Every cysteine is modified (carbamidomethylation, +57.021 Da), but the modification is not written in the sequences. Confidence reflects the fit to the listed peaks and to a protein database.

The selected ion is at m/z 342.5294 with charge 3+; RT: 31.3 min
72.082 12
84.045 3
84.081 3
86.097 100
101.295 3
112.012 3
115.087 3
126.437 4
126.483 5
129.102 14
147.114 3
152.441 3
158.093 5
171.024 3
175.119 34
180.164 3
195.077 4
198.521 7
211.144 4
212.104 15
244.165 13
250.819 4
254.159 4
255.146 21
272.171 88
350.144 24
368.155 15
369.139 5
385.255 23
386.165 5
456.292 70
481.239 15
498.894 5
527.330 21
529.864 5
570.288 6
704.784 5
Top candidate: NPSSIAALPR [99%]
Modifications: none | Elemental formula: C44H76N14O14 | Precursor mass error: -0.2 ppm | Intensity explained: 77% | Bonds covered: 7 of 9 | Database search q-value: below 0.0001 | Organism: Sordaria macrospora | Stretches of unproven order: N1-P2
Matched peaks:
175.119 → y1+
272.171 → y2+
385.255 → y3+
456.292 → y4+
527.330 → y5+
212.104 → b2+
386.165 → b4+
570.288 → b6+
158.093 → y1-NH3+
254.159 → y2-H2O+
255.146 → y2-NH3+
195.077 → b2-NH3+
368.155 → b4-H2O+
369.139 → b4-NH3+
481.239 → b5-H2O+
211.144 → internal LP
86.097 → immonium L/I

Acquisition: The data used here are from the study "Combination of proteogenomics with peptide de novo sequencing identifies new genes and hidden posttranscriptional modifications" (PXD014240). The sample under study is from Sordaria macrospora. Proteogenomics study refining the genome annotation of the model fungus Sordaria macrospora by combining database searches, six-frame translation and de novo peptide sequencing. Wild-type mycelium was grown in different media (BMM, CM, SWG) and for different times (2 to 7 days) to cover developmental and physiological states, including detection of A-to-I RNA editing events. Experimental condition: strain: R19027 (wild type); genotype: wild type; genome: PRJNA391581; material: mycelium; time: 7 days; medium: BMM liquid medium; method: trypsin digestion, pH 8. Digestion protease: trypsin.